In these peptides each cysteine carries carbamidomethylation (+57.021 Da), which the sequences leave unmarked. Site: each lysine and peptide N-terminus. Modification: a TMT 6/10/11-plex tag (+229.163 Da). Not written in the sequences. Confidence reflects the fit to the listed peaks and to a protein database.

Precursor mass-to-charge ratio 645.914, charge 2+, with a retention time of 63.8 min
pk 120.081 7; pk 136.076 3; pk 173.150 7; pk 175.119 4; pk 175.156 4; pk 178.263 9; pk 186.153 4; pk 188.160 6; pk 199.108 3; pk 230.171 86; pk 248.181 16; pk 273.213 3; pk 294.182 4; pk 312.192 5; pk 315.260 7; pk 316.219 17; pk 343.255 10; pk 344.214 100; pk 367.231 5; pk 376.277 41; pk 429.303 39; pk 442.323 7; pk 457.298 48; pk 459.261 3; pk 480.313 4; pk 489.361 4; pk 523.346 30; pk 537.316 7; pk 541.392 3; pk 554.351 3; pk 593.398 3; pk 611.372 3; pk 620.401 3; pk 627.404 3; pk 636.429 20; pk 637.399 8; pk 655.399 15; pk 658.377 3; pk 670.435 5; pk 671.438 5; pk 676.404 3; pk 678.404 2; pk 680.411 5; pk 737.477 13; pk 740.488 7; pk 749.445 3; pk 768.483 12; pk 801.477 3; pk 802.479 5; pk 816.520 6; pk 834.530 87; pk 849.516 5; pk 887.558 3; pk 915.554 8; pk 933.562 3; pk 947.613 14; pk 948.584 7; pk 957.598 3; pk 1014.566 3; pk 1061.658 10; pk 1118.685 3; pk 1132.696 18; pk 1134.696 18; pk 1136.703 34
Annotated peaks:
120.081 → immonium F
199.108 → internal PT
230.171 → tag ion
294.182 → internal LPT-18
312.192 → internal LPT
316.219 → a1
344.214 → b1
376.277 → y1
429.303 → a2
457.298 → b2
459.261 → internal PTLF
523.346 → y2
554.351 → b3
627.404 → a4
636.429 → y3
637.399 → p-17(2+)
655.399 → b4
737.477 → y4
740.488 → a5
768.483 → b5
816.520 → y5-18
834.530 → y5
887.558 → a6
915.554 → b6
947.613 → y6
Ranked matches:
- NLPTLFK | 99%
Intensity explained: 70%
Cleavages seen: 6 of 6
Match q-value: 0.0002
Observed mass: 1289.813 Da
Order not fixed by the main ion series: none

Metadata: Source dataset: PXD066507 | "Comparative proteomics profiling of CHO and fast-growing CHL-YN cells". Sample organism: Cricetulus griseus. Recorded for this sample: tmt channels: CHO-K1-IgG cells, CHL-YN-IgG cells, lung tissue (triplicates); fraction: 24. Enzymatic digestion was performed using trypsin. MS instrument: Orbitrap Fusion Lumos | fragmentation: HCD.